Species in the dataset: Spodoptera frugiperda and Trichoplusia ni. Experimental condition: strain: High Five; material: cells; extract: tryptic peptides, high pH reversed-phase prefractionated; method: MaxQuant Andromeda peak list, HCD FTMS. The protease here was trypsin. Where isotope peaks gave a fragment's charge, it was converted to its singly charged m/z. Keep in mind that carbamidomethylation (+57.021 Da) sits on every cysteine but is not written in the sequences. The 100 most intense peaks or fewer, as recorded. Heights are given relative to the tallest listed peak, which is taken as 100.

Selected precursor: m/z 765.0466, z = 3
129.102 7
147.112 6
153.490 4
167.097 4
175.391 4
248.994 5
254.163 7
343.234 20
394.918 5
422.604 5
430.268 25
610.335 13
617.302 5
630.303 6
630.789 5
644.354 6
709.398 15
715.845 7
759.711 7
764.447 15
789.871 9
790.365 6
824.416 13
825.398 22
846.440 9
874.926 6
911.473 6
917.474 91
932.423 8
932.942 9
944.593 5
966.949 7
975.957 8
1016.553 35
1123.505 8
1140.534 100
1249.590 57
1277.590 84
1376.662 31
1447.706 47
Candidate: RPLNEVN[Deamidated]SNDHVAMAVDSPVK, probability 0.95
Molecular formula: C96H157N29O34S; Calculated monoisotopic mass: 2292.1168 Da; Precursor mass error: +0.5 ppm; Cleavages seen: 15 of 20; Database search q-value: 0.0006; From protein: polo kinase (LOC113492842, A0A7E5VDF3); Species: Trichoplusia ni; Precursor neutral mass: 2292.118 Da; Residues whose order the peaks leave open: R1-P2, L3-E5, N9-D10, P19-V20
Labelled peaks: 1140.534: b10, 917.474: y9, 1277.590: b11, 1249.590: a11, 1447.706: b13, 1016.553: y10, 1376.662: b12, 430.268: y4, 825.398: b15^2+, 343.234: y3, 709.398: b6, 824.416: b7, 610.335: b5, 846.440: y8, 789.871: b14^2+, 932.423: b17^2+, 975.957: b18^2+, 1123.505: b10-17, 966.949: b18-18^2+, 129.102: y1-18, 254.163: b2, 715.845: b13-17^2+, 874.926: b16^2+, 147.112: y1, 911.473: b8, 630.303: b11-18^2+, 644.354: y6, 630.789: b11-17^2+